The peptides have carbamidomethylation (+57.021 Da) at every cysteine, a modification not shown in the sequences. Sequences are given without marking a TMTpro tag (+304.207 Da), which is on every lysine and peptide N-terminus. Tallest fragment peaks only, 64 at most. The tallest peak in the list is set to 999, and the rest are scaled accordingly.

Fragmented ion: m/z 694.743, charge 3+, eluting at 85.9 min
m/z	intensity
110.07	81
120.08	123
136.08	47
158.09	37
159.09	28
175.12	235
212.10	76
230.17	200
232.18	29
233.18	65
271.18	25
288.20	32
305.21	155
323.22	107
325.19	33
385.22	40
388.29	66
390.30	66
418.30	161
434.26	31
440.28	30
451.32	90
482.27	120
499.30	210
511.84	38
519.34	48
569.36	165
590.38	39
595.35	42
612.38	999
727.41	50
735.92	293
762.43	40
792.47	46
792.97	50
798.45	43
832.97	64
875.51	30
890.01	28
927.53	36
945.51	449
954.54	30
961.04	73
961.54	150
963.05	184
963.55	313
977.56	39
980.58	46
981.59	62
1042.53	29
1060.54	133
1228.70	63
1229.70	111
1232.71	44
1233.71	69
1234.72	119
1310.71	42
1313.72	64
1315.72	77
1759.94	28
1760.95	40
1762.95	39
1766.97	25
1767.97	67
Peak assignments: 175.12 is y1 +R, 288.20 is y2 +L, 499.30 is y4 +PN, 612.38 is y5 +I, 727.41 is y6 +D, 798.45 is y7 +A, 945.51 is y8 +F, 1060.54 is y9 +D, 832.97 is y12++ +TAK, 418.30 is b1 +L, 519.34 is b2 +T, 590.38 is b3 +A, 511.84 is b4++ +K, 569.36 is b5++ +D, 735.92 is b8++ +FAD, 792.47 is b9++ +I, 158.09 is y1-NH3, 271.18 is y2-NH3, 385.22 is y3-NH3, 482.27 is y4-NH3, 595.35 is y5-NH3, 1042.53 is y9-H2O, 390.30 is a1, 212.10 is int PN, 325.19 is int IPN, 120.08 is Imm-F, 305.21 is tag ion, 792.97 is b9++ M+1
Top candidate: LTAKDFADIPNLR
Confidence: confident
Mods: only the fixed ones; Elemental formula: C82[13C]14H158N20[15N]4O26; From protein: Mimecan (OGN, P20774); Location: 134-146; Protein's organism: Homo sapiens; Measured neutral mass: 2081.207 Da; Order taken from the database: P10-N11

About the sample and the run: This sample is of Homo sapiens origin. The enzyme used for digestion was trypsin. Spectra were recorded on Orbitrap Exploris 480 using HCD fragmentation.